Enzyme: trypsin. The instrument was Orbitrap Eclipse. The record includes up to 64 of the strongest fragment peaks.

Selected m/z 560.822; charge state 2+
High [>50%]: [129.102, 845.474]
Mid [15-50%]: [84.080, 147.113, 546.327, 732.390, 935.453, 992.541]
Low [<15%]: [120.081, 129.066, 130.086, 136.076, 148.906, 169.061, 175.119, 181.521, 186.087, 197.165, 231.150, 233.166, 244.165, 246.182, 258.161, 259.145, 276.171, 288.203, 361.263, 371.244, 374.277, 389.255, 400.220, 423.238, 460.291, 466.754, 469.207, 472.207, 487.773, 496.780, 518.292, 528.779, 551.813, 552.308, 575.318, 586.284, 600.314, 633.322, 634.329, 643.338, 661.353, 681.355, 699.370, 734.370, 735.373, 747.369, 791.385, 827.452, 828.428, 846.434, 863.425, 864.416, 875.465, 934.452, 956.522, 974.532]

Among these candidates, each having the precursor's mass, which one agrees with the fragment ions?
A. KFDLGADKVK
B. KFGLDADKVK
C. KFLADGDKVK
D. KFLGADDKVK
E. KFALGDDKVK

C
Matching the b and y ions to the spectrum gives 12 for A, 12 for B, 18 for C, 14 for D and 14 for E.

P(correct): 0.99
Peak labels:
immonium K-17 84.08
immonium F 120.08
y1-18 129.10
y1-17 130.09
y1 147.11
y2 246.18
b2-18 258.16
b2-17 259.15
b2 276.17
a3 361.26
b3-18 371.24
y3 374.28
b3 389.26
internal GDKV 400.22
y8^2 423.24
b4 460.29
b9^2 487.77
y9^2 496.78
y5 546.33
parent-18^2 551.81
parent-17^2 552.31
b5 575.32
y6-18 643.34
y6 661.35
y7 732.39
b7 747.37
y8 845.47
b8 875.47
b9-18 956.52
b9 974.53
y9 992.54